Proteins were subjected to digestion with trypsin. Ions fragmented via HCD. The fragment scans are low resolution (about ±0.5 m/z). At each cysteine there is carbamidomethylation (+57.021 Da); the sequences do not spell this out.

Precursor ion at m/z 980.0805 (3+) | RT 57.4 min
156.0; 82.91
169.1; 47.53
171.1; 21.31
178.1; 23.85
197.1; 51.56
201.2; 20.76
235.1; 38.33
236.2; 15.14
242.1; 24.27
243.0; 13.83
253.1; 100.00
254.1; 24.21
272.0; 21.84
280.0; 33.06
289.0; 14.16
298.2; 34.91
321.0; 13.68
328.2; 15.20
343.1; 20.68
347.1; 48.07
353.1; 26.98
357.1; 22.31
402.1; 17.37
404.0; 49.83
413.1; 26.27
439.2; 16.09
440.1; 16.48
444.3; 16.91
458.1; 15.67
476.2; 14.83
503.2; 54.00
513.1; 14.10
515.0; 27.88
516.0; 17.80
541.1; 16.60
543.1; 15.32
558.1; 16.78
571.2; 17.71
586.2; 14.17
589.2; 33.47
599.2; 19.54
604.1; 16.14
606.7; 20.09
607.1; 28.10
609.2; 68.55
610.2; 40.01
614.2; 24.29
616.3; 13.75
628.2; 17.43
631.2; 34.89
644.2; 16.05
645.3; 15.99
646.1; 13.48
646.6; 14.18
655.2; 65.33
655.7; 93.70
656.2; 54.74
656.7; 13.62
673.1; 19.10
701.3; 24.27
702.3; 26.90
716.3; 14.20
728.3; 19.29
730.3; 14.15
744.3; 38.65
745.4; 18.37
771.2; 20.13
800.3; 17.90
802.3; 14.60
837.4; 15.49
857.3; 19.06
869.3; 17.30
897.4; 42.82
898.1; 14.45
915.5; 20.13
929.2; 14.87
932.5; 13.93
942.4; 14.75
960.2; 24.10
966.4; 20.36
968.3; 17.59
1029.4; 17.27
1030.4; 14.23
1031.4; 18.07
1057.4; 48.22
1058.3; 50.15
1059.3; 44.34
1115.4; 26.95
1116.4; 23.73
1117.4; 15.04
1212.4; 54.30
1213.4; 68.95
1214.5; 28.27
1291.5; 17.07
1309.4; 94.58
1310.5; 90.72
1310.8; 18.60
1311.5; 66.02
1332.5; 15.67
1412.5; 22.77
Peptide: IQCQDVLECADPVTPPGECCPVCPH
Reliability: near certain
Modified residues: only the fixed ones
Elemental formula: C120H188N34O42S5
Matched intensity: 35%
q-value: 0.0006
Precursor neutral mass: 2937.220 Da
Peptide ends: one end was not made by the enzyme
Order not fixed by the main ion series: I1-Q2, Q4-V6, E8-C9, A10-D11, P12-T14, P21-V22
Ions assigned:
156.0: y1
235.1: y2-18
242.1: b2
253.1: y2
402.1: b3
413.1: y3
513.1: b4-17
558.1: y9^2
606.7: y10^2
609.2: y5
628.2: b5-17
655.2: y11^2
716.3: a6
744.3: b6
745.4: b6 iso1
857.3: b7
897.4: y16^2
929.2: y7
1058.3: y8
1115.4: y9
1116.4: y9 iso1
1212.4: y10
1309.4: y11
1310.5: y11 iso1
1332.5: b11